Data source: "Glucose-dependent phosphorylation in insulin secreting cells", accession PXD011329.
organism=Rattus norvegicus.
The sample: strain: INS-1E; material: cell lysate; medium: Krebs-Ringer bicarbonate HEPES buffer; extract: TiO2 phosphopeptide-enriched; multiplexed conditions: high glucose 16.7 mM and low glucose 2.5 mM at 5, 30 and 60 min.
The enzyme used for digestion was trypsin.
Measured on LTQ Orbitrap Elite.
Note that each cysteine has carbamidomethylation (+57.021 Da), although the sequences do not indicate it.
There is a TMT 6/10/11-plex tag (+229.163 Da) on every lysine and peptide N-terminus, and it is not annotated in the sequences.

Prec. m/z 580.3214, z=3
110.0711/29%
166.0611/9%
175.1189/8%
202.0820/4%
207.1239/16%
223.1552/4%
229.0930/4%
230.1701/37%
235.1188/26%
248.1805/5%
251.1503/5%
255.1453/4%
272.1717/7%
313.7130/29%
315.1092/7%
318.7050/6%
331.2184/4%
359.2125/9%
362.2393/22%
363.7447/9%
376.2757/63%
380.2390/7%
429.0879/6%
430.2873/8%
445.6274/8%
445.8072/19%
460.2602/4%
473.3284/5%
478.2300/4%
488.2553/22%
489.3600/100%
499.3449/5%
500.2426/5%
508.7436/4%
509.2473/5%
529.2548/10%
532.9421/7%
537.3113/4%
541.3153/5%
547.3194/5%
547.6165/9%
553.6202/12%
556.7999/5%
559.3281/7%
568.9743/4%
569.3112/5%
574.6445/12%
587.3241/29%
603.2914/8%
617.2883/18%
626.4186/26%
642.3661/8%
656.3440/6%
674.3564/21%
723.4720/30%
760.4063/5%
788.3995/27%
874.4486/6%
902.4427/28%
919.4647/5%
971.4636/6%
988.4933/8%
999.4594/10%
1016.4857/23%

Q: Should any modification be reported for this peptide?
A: No, none.

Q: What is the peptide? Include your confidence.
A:
- EEVSNNNPHLK (0.99)

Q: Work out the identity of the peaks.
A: y2 489.36, y1 376.28, whole tag 230.17, y4 723.47, y3 2+ 313.71, immonium H 110.07, b3 587.32, b6 902.44, b5 788.40, PH internal 235.12, y3 626.42, b7 1016.49, b2 488.26, y4 2+ 362.24, b4 674.36, b9-NH3 2+ 617.29, PH-CO internal 207.12, prec-NH3 3+ 574.64, b7-NH3 999.46, b1 359.21, a7 988.49, a3 559.33, a6 874.45, b4-H2O 656.34, HL internal 251.15, b3-H2O 569.31, a5 760.41, HL-CO internal 223.16, a2 460.26, NN internal 229.09, a1 331.22, SN internal 202.08

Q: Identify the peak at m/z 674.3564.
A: It is b4 at m/z 674.3564: the first 4 residues (EEVS), charge 1+.

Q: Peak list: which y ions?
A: y1, y2, y3 and y4.